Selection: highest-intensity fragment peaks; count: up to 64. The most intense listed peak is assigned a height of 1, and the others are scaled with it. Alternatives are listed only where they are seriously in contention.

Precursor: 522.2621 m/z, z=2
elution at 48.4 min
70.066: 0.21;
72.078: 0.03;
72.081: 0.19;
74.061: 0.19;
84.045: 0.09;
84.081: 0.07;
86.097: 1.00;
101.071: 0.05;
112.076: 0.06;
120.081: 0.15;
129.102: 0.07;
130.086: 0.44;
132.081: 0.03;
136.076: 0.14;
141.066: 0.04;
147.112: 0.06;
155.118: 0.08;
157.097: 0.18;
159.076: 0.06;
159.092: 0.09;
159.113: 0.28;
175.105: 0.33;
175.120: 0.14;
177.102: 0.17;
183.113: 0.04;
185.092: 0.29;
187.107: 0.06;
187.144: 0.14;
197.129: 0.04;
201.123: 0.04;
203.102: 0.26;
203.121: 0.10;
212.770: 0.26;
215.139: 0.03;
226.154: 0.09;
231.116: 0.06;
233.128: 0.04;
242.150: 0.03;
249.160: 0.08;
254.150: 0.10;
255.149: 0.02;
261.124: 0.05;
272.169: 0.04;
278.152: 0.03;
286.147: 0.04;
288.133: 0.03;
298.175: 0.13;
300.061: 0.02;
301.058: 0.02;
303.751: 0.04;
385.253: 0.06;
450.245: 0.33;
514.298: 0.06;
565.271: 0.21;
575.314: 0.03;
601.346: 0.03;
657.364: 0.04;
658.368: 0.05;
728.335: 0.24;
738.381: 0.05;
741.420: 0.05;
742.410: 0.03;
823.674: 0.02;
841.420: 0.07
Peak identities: y1 +R at 175.120, y3 +FQ at 450.245, y4 +D at 565.271, y5 +Y at 728.335, y6 +L at 841.420, b2 +TT at 203.102, y2-NH3 at 286.147, b2-H2O at 185.092, b3-H2O at 298.175, a1 at 74.061, a2 at 175.105, TL-CO internal at 187.144, TL-H2O internal at 197.129, TL internal at 215.139, Q-NH3 immonium at 84.045, L/I immonium at 86.097, Q immonium at 101.071, F immonium at 120.081, Y immonium at 136.076
Rank 1: TTLYDFQR [0.99]
Mods: none; Theoretical neutral mass: 1042.5084 Da; Precursor error: +1.2 ppm; Share of listed intensity explained: 52%; Cleavages seen: 5 of 7; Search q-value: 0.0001; From protein: Transporter (FTRO_0060930, A0A3F3H238); Protein positions: 369-376; Species: Fructobacillus tropaeoli; Observed mass: 1042.510 Da; Order taken from the database: F6-Q7

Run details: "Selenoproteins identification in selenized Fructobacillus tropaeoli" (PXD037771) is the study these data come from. Source organism: Fructobacillus tropaeoli. Sample conditions: strain: CRL 2034; material: cell-free extract; medium: MRSf; time: 24 h growth; extract: size-exclusion chromatography selenium peak fraction, trypsin digest. Digestion: trypsin. Setup: Q Exactive HF, HCD.